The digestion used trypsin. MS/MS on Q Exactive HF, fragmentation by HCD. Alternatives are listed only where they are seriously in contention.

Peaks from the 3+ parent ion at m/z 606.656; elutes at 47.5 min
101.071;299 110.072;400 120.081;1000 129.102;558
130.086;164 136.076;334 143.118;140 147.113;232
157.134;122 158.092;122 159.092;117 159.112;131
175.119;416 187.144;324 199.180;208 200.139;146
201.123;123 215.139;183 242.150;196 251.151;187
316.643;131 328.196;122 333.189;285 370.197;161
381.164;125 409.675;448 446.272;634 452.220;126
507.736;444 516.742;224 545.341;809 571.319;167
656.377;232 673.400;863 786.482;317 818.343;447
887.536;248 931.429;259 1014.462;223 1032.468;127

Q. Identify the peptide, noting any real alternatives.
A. HLHEDEGLTLQVLSAR 99%

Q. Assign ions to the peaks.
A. 673.400 (y6), 545.341 (y5), 446.272 (y4), 409.675 (b7^2), 818.343 (b7), 507.736 (b9-H2O^2), 175.119 (y1), 110.072 (imm(H)), 187.144 (internal LT-CO), 786.482 (y7), 101.071 (imm(Q)), 333.189 (y3), 931.429 (b8), 887.536 (y8), 656.377 (y6-NH3), 516.742 (b9^2), 1014.462 (b9-H2O), 242.150 (internal LQ), 251.151 (b2), 215.139 (internal LT), 370.197 (b3-H2O), 316.643 (b5^2), 1032.468 (b9), 381.164 (b6^2), 201.123 (internal LS), 158.092 (y1-NH3), 328.196 (y6-H2O^2)

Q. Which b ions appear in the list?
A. b2, b5, b6, b7, b8 and b9.

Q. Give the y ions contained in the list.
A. y1, y3, y4, y5, y6, y7 and y8.

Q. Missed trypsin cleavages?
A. There are none.